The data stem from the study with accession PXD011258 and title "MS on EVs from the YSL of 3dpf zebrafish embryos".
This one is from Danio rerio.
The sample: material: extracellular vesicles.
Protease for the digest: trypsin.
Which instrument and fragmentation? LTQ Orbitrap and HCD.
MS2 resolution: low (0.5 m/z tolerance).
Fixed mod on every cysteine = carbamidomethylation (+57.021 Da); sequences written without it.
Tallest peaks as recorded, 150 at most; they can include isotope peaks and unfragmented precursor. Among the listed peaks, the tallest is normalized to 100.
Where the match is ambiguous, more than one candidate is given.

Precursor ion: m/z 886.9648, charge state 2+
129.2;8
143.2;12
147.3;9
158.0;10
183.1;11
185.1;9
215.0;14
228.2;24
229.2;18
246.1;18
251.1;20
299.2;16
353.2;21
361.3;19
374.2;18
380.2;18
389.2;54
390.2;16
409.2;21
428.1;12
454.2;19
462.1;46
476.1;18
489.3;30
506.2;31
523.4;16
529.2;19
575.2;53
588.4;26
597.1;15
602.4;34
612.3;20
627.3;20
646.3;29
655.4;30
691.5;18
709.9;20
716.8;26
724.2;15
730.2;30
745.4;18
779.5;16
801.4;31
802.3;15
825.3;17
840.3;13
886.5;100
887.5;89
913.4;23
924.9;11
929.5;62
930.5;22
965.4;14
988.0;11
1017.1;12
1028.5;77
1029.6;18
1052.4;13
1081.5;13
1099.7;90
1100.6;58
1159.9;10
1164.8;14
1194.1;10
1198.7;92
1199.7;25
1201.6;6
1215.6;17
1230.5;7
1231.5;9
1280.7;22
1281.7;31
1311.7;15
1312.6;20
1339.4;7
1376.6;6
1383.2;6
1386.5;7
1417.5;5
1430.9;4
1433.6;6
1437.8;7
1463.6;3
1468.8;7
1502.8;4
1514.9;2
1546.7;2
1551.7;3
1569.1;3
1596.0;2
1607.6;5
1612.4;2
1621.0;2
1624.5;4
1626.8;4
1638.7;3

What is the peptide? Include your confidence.
1) VDSCIVAVQAQIDNIK	0.99

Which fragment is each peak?
- y1-H2O, 129.2
- y1, 147.3
- b2, 215.0
- y3, 374.2
- b4, 462.1
- y4, 489.3
- b5, 575.2
- y5, 602.4
- a6, 646.3
- y6, 730.2
- b7, 745.4
- y7, 801.4
- y7 13C, 802.3
- y8, 929.5
- y8 13C, 930.5
- y9, 1028.5
- y9 13C, 1029.6
- y10, 1099.7
- y10 13C, 1100.6
- y11, 1198.7
- y11 13C, 1199.7
- y12, 1311.7
- b15, 1626.8

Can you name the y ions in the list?
y1, y3, y4, y5, y6, y7, y8, y9, y10, y11 and y12.

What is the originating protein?
Reticulon (rtn2a, A0A8M2B4B6), residues 410 to 425.

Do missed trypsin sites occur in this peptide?
None.

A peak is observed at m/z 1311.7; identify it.
Assignment for m/z 1311.7: y12, i.e. the last 12 residues (IVAVQAQIDNIK), charge 1+.